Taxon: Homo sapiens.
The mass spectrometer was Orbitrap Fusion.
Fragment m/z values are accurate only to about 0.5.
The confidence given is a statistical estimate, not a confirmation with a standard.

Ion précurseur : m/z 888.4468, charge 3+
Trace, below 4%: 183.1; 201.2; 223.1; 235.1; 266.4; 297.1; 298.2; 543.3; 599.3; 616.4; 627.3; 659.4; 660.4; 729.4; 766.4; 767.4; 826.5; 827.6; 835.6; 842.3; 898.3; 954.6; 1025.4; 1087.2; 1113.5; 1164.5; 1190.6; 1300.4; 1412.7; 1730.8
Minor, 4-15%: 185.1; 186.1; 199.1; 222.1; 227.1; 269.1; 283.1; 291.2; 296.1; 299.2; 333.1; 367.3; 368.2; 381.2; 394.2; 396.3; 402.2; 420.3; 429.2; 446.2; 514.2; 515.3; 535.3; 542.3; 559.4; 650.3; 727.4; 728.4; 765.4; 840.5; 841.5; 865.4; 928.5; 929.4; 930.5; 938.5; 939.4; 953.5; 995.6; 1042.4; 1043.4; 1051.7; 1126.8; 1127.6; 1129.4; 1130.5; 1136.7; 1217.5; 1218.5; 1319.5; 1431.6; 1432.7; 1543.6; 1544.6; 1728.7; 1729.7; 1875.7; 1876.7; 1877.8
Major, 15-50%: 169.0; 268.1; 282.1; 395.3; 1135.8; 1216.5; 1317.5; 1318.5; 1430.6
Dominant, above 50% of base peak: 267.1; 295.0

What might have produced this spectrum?
MYVPALIFGQLLTSSNYDDDEK(+8)K(+8)
How sure: secure, 99%

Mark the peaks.
* 267.1 = a2
* 295.0 = b2
* 282.1 = b5(2+)
* 1317.5 = y11
* 1135.8 = y20(2+)
* 1430.6 = y12
* 1216.5 = y10
* 1318.5 = y11 13C
* 1431.6 = y12 13C
* 394.2 = b3
* 1129.4 = y9
* 1217.5 = y10 13C
* 1728.7 = y15
* 938.5 = y16(2+)
* 1051.7 = y18(2+)
* 1876.7 = y16 13C
* 1543.6 = y13
* 1875.7 = y16
* 1729.7 = y15 13C
* 1042.4 = y8
* 650.3 = y5
* 765.4 = y6
* 535.3 = y4
* 1130.5 = y9 13C
* 420.3 = y3
* 929.4 = y16-H2O(2+)
* 291.2 = y2
* 1043.4 = y8 13C
* 1544.6 = y13 13C
* 928.5 = y7
* 402.2 = y3-H2O
* 766.4 = y6 13C
* 659.4 = y11(2+)
* 1025.4 = y8-NH3
* 1113.5 = b20-H2O(2+)
* 1087.2 = y19(2+)

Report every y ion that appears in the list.
y2, y3, y4, y5, y6, y7, y8, y9, y10, y11, y12, y13, y15, y16, y18, y19 and y20.

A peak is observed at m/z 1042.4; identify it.
m/z 1042.4 = y8; the last 8 residues (NYDDDEKK), charge 1+.

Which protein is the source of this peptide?
DNA topoisomerase 2-alpha (TOP2A, P11388), residues 135 to 157.

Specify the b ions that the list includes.
b2, b3 and b5.